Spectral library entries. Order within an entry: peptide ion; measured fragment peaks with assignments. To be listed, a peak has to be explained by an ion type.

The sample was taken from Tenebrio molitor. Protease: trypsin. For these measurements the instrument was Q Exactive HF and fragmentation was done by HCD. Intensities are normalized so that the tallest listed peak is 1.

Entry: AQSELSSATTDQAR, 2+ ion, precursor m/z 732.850
129.1129 [0.05] "imm. R"
175.1196 [0.29] "y1"
183.0769 [0.20] "b2-NH3"
199.0719 [0.04] "int SE-H2O"
200.1031 [0.52] "b2"
201.1240 [0.07] "int LS"
216.0988 [0.06] "int QS"
217.0829 [0.14] "int SE"
246.1577 [0.05] "y2"
269.1263 [0.10] "b3-H2O"
270.1093 [0.04] "b3-NH3"
287.1375 [0.12] "b3"
312.1565 [0.08] "int SEL-H2O"
330.1677 [0.13] "int SEL"
374.2153 [0.25] "y3"
398.1692 [0.11] "b4-H2O"
416.1802 [0.08] "b4"
489.2454 [0.09] "y4"
516.2499 [0.09] "y10-H2O++"
590.2955 [0.12] "y5"
691.3395 [0.26] "y6"
697.3364 [0.05] "y13++"
723.8511 [0.06] "precursor-H2O++"
762.3724 [0.29] "y7"
849.4096 [0.52] "y8"
918.4291 [0.09] "y9-H2O"
936.4394 [1.00] "y9"
1049.5176 [0.36] "y10"
1178.5782 [0.13] "y11"
1247.5890 [0.05] "y12-H2O"
1265.5944 [0.59] "y12"
Probability: 0.99

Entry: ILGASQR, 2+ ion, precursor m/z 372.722
158.0926 [0.01] "y1-NH3"
171.1128 [0.01] "int LG"
175.1193 [0.07] "y1"
199.1809 [0.39] "a2"
216.0980 [0.03] "int SQ"
227.1758 [0.08] "b2"
284.1970 [0.01] "b3"
286.1506 [0.02] "y2-NH3"
303.1770 [0.01] "y2"
316.1794 [0.01] "y6++"
390.2090 [0.04] "y3"
461.2481 [0.05] "y4"
500.2608 [0.02] "y5-H2O"
501.2450 [0.04] "y5-NH3"
518.2693 [1.00] "y5"
614.3307 [0.01] "y6-NH3"
631.3533 [0.32] "y6"
Probability: 0.99

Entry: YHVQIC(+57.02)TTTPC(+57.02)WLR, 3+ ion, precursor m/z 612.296
110.0716 [0.25] "imm. H"
133.0431 [0.22] "imm. C(cam)"
136.0757 [0.52] "imm. Y"
159.0916 [0.13] "imm. W"
175.1192 [0.38] "y1"
288.2029 [0.06] "y2"
301.1290 [0.37] "b2"
366.1860 [0.29] "y5++"
400.1973 [0.16] "b3"
528.2573 [0.25] "b4"
634.3112 [0.18] "y4"
641.3408 [0.26] "b5"
714.3431 [0.06] "y5-NH3"
731.3655 [1.00] "y5"
801.3759 [0.07] "b6"
832.4128 [0.28] "y6"
884.4018 [0.07] "b7-H2O"
933.4578 [0.11] "y7"
Probability: 0.99